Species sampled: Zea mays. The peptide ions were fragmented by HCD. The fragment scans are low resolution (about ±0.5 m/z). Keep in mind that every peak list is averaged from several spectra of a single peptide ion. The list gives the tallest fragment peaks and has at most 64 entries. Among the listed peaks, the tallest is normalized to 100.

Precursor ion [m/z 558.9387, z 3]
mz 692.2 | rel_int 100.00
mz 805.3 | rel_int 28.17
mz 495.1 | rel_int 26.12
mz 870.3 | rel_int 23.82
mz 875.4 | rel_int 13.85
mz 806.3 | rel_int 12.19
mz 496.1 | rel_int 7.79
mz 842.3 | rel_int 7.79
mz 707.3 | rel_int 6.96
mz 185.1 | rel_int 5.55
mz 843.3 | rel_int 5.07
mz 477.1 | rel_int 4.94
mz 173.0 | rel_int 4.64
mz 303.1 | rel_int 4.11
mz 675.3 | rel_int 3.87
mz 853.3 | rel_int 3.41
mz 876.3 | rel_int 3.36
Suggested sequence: YIAGHNDVIGGC(cam)VSGR (tentative, 60%)
Matched peaks:
692.2,y7
805.3,y8
870.3,b8
675.3,y7-NH3
853.3,b8-NH3
806.3,y8 iso1